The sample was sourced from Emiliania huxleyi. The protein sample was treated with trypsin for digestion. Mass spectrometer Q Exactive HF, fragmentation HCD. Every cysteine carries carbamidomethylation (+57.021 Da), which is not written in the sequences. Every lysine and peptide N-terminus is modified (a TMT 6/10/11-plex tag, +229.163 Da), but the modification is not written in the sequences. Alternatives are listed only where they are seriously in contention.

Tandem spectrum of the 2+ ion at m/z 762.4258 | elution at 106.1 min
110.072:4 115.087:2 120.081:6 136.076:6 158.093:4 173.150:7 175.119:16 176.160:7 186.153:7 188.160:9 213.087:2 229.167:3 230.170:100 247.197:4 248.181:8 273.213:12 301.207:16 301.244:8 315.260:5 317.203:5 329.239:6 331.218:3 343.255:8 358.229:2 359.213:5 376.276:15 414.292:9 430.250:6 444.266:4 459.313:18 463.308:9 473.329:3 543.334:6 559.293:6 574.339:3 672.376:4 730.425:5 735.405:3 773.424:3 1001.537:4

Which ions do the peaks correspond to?
* 376.276 = y(1) +K
* 301.207 = b(1) +A
* 414.292 = b(2) +L
* 543.334 = b(3) +E
* 672.376 = b(4) +E
* 773.424 = b(5) +T
* 1001.537 = b(7) +ID
* 459.313 = y(2)-CH4SO
* 574.339 = y(3)-CH4SO
* 273.213 = a(1)
* 730.425 = precursor-CH4SO²⁺
* 230.170 = cleaved tag

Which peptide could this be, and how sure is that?
ALEETIDM[+15.9949]K
Conf.: 99%
Runners-up: none

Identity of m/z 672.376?
Identity of m/z 672.376: b(4) - the first 4 residues (ALEE), charge 1+.

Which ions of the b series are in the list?
b1, b2, b3, b4, b5 and b7.

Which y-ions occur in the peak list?
y1.